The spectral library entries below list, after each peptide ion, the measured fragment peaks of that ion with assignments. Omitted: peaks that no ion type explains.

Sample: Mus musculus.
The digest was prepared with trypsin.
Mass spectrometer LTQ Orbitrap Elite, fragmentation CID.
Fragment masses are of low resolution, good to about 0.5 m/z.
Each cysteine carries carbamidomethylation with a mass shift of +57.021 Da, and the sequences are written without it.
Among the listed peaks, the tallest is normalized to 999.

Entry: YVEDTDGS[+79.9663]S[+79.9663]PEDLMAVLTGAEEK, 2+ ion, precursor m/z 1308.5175
533.30 149 y5
634.22 277 y6
635.27 61 y6 isotope
723.19 78 b6
747.36 645 y7
748.45 275 y7 isotope
846.41 208 y8
847.40 91 y8 isotope
917.50 311 y9
918.40 187 y9 isotope
1048.47 226 y10
1049.53 85 y10 isotope
1161.58 149 y11
1162.52 66 y11 isotope
1259.71 999 parent-98^2
1276.57 72 y12
1502.65 161 y14
1503.74 111 y14 isotope
1771.60 249 b16-98
1772.60 151 b16-98 isotope
1869.66 105 b16
Estimated confidence: high
Runners-up: YVEDT[+79.9663]DGSS[+79.9663]PEDLMAVLTGAEEK - very low